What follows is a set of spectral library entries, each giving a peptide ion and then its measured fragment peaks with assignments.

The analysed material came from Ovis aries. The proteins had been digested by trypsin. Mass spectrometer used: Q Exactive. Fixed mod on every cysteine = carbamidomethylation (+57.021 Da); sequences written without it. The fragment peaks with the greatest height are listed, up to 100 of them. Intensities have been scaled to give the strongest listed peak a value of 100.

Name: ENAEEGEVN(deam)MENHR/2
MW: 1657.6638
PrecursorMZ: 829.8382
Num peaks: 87
126.055 3
129.102 15
130.086 2
132.077 18
138.055 13
158.092 4 y(1)-NH3
168.066 4
171.076 3
175.119 35 y(1)
181.059 4
181.688 3
185.093 3
187.071 6 internal EG
199.071 5
201.087 17 internal AE
203.636 3
204.087 4
209.056 5
226.082 38 b(2)-H2O
226.119 3
227.066 6 b(2)-NH3
232.139 3
236.848 2
241.082 6 internal EE-H2O
242.150 3
243.109 13
243.132 5
244.092 15 b(2)
252.098 5
257.724 2
258.105 3
259.093 4 internal EE
269.124 15
270.106 4
276.154 3
280.094 5
294.169 3 y(2)-H2O
297.119 22 b(3)-H2O
298.104 17 b(3)-NH3
299.207 3
301.188 4
312.178 100 y(2)
314.173 4
315.130 15 b(3)
316.116 5 internal EEG
325.113 3
328.116 3
340.125 4
340.165 3
363.130 5
368.825 3
371.168 5
381.140 6
392.120 6
409.140 6
426.219 4 y(3)
427.149 6 b(4)-NH3
444.171 5 b(4)
486.268 13
488.269 4
505.215 4
507.740 4
513.237 4
555.267 4 y(4)
589.319 4
672.332 5
686.307 8 y(5)
687.297 4
702.389 4
800.384 28
801.348 42
883.547 4
900.404 36 y(7)
915.419 6
916.411 23
995.464 14
1012.458 21
1013.477 35
1014.466 19
1069.443 6 y(9)-NH3
1085.480 6
1086.467 69 y(9)
1100.508 8
1215.510 23 y(10)
1262.606 6
1610.960 6
2101.991 15
ID confidence: 0.95

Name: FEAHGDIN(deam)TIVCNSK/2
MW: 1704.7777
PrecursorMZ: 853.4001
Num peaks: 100
120.081 9 imm. F
129.102 56 y(1)-H2O
129.112 3
130.086 8 y(1)-NH3
133.042 5 imm. C(cam)
136.075 9
147.113 17 y(1)
175.119 18
181.107 6
183.113 3
199.143 6
201.122 6
209.102 9
213.086 3
216.096 7
216.133 3 y(2)-H2O
226.117 10
229.117 9
234.145 10 y(2)
240.133 4
249.122 6 a(2)
251.149 8
258.143 7
260.105 6
260.197 14
275.080 4
277.117 8 b(2)
282.180 3
309.156 3
310.112 3 internal HGD
312.155 3
320.124 6
322.138 7
331.163 6 y(3)-NH3
348.186 9 y(3)
381.149 4 internal AHGD
397.207 3
397.255 8
407.188 3
421.206 3
428.138 3
436.216 4
457.217 14 a(4)
464.285 16
479.231 14
485.213 9 b(4)
487.247 6
489.244 8
491.189 15 y(4)-NH3
508.216 36 y(4)
510.336 11
513.243 11
518.276 3
538.221 8
542.232 3 b(5)
544.280 8
566.281 3
575.205 4
580.311 3
593.219 4
594.273 8
607.287 21 y(5)
623.330 7
624.311 3
640.322 4
641.340 100
643.342 68
657.263 24 b(6)
679.356 4
679.817 9 b(12)^2
688.313 3
707.360 16
738.371 8
770.341 4 b(7)
821.432 14 y(7)
835.406 17
845.403 3
855.435 23
872.404 10
885.362 15 b(8)
889.330 3
890.414 3
936.436 17 y(8)
968.401 3 b(9)-H2O
981.447 3
986.411 5 b(9)
989.449 5
1001.438 10
1002.454 4
1049.514 10 y(9)
1099.490 5 b(10)
1107.518 4
1164.527 23 y(10)
1165.505 12
1179.499 5
1199.551 4
1204.557 5 y(11)-NH3
1206.580 10
1207.601 3
1221.563 16 y(11)
ID confidence: 0.99

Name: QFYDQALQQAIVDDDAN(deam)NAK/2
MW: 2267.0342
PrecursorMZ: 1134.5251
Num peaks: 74
158.093 4
162.069 4
168.065 29
169.096 6
169.134 5
175.119 21
185.164 8
186.076 20
186.123 3
197.129 6
201.123 4 y(2)-NH3
204.087 51
213.159 7
218.150 6 y(2)
223.106 4
226.117 4
231.112 7
239.114 5
244.092 5
244.165 5
248.140 6 a(2)
251.102 7
256.129 4
257.123 6
258.122 3 b(2)-H2O
274.091 21
276.134 7 b(2)
279.097 5
283.141 4
286.069 3
311.136 6
313.187 4 internal QAL
315.129 6 internal DQA
332.192 20 y(3)
366.138 8
369.250 5
407.155 6 internal YDQ
424.216 5
442.277 6
447.219 18 y(4)
466.204 8
484.215 8
513.307 6
518.258 20 y(5)
537.202 17 b(4)-NH3
579.285 8
597.296 12
626.278 5
626.399 37
633.288 9 y(6)
665.257 9 b(5)-NH3
736.294 39 b(6)-NH3
748.306 6 y(7)
819.423 10
838.416 7
863.339 11 y(8)
927.410 9
944.391 6 y(9)-H2O
949.123 6
962.411 32 y(9)
1001.407 8
1019.419 11
1062.623 15
1075.480 8 y(10)
1091.528 10
1128.538 7
1146.523 18 y(11)
1153.624 100
1155.616 11
1256.590 8 y(12)-H2O
1298.656 11
1386.649 9
1403.153 19
1515.727 7 y(14)
ID confidence: 0.98